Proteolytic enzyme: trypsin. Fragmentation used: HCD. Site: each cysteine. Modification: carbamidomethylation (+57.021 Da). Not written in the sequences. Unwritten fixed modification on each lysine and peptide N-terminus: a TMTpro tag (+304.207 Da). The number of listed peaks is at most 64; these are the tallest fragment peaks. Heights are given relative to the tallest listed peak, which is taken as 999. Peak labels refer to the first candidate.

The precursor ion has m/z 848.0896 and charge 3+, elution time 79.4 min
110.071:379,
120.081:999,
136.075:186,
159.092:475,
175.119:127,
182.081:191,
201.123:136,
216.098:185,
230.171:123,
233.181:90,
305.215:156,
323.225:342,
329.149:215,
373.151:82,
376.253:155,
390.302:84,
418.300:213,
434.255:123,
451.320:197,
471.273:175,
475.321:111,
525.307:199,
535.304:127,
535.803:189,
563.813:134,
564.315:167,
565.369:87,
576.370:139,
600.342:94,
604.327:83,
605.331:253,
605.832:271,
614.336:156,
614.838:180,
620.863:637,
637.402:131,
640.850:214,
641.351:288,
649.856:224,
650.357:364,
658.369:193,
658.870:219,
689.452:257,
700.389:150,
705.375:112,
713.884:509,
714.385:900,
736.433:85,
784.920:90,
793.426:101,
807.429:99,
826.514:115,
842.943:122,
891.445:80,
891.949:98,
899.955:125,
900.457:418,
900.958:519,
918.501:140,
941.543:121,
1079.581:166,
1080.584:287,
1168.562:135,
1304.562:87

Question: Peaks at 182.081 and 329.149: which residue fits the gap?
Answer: With a residue mass of 147.068, phenylalanine (F) matches the gap of 147.068.

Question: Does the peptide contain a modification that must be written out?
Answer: Modifications to report: none.

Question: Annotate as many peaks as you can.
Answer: 182.081 -> y1 | 329.149 -> y2 | 376.253 -> b1 | 475.321 -> b2 | 576.370 -> b3 | 689.452 -> b4 | 826.514 -> b5 | 941.543 -> b6 | 471.273 -> b6^2+ | 535.304 -> b7^2+ | 563.813 -> b8^2+ | 614.336 -> b9^2+ | 649.856 -> b10^2+ | 713.884 -> b11^2+ | 899.955 -> b14^2+ | 605.331 -> b9-18^2+ | 640.850 -> b10-18^2+ | 705.375 -> b11-17^2+ | 891.445 -> b14-17^2+ | 201.123 -> int. VT | 216.098 -> int. SQ | 373.151 -> int. WAD | 110.071 -> immonium H | 120.081 -> immonium F | 136.075 -> immonium Y | 159.092 -> immonium W | 305.215 -> cleaved tag | 564.315 -> b8^2+ iso1 | 605.832 -> b9-18^2+ iso1 | 614.838 -> b9^2+ iso1 | 641.351 -> b10-18^2+ iso1 | 891.949 -> b14-17^2+ iso1

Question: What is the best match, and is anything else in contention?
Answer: AVTLHDQGTAQWADLSSQFY
Assignment confidence: very strong, 99%
Could also be: none